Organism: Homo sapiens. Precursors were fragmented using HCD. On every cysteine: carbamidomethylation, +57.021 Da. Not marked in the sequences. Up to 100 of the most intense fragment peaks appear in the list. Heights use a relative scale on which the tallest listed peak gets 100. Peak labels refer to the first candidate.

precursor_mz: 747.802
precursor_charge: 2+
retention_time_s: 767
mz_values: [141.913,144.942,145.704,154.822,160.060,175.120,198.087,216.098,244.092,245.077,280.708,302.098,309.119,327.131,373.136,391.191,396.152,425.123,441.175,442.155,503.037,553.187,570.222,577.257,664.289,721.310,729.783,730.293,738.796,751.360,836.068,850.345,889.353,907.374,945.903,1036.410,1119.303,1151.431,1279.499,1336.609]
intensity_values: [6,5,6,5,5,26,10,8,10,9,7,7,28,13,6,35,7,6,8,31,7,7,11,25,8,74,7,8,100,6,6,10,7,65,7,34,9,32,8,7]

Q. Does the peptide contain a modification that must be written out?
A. Modifications to report: none.

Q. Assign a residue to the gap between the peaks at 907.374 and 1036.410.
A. The gap comes to 129.036. The residue that fits is glutamate (E), residue mass 129.043.

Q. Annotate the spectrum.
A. 175.120 = y1 | 198.087 = b2-H2O | 216.098 = b2 | 244.092 = internal QD | 245.077 = internal DE | 302.098 = internal DEG | 327.131 = b3-NH3 | 373.136 = internal QDE | 391.191 = y3 | 441.175 = b4-H2O | 442.155 = b4-NH3 | 570.222 = b5-H2O | 577.257 = y5 | 664.289 = y6 | 721.310 = y7 | 738.796 = parent-H2O++ | 850.345 = y8 | 889.353 = y9-H2O | 907.374 = y9 | 1036.410 = y10 | 1151.431 = y11 | 1279.499 = y12

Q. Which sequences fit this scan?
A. QSQDEGEGSGESER
Confidence: near certain

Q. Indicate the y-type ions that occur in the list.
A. y1, y3, y5, y6, y7, y8, y9, y10, y11 and y12.

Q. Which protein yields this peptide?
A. Structural maintenance of chromosomes protein 3 (SMC3, Q9UQE7), residues 1066 to 1079.

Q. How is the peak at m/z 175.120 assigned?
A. m/z 175.120 is labelled y1, which refers to the last residue (R), charge 1+.